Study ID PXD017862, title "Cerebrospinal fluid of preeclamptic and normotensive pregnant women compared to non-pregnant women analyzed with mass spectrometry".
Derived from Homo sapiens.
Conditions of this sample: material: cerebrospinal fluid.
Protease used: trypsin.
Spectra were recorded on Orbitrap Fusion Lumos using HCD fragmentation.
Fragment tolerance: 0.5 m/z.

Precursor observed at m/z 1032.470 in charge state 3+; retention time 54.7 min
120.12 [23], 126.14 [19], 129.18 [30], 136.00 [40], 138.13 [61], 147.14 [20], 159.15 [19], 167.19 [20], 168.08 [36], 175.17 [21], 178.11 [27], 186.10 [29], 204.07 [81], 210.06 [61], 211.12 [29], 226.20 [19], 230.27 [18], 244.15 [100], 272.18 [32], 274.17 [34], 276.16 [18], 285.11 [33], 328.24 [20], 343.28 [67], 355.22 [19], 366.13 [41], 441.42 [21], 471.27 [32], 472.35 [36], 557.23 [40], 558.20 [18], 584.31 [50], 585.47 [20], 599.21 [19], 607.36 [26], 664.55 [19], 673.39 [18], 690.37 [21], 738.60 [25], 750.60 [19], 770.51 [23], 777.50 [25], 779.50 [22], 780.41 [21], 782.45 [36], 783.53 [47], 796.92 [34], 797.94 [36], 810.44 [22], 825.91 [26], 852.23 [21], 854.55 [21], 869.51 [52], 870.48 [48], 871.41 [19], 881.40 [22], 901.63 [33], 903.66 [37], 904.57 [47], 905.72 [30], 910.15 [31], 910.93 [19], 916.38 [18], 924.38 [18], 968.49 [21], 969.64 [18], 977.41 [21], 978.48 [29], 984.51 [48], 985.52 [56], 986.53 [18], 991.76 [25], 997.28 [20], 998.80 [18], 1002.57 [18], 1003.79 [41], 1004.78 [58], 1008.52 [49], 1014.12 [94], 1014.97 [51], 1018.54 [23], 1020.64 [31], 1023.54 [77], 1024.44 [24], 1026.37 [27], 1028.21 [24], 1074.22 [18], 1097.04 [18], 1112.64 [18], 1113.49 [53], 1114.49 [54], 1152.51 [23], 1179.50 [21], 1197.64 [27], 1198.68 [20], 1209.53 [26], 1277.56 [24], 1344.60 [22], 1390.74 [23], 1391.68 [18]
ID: FHLGEPEASTQFMTQNYQ[Deamidated]DSPTLQ[Deamidated]APR (75%) or FHLGEPEASTQFMTQ[Deamidated]NYQDSPTLQ[Deamidated]APR (10%) or FHLGEPEASTQFMTQN[Deamidated]YQDSPTLQ[Deamidated]APR (5%)
The fragments leave the site open.
Source protein: Phosphatidylethanolamine-binding protein 4 (PEBP4, Q96S96)
Species: Homo sapiens
Precursor neutral mass: 3094.388 Da
What each peak is under the best match: {"immonium F": 120.12, "immonium Y": 136.00, "y1": 175.17, "y2": 272.18, "b2": 285.11, "y3": 343.28, "b8²⁺": 441.42, "y4": 472.35, "b5": 584.31, "b11²⁺": 599.21, "b13²⁺": 738.60, "y7": 783.53, "b7": 810.44, "y8": 870.48, "y8 13C": 871.41, "b8": 881.40, "b16²⁺": 910.15, "b9": 968.49, "y9": 985.52, "y9 13C": 986.53, "b17²⁺": 991.76, "y17²⁺": 1014.12, "b19²⁺": 1113.49, "y10": 1114.49, "b11-H2O": 1179.50, "b11": 1197.64, "b11 13C": 1198.68, "y11": 1277.56, "b12": 1344.60, "y12": 1391.68}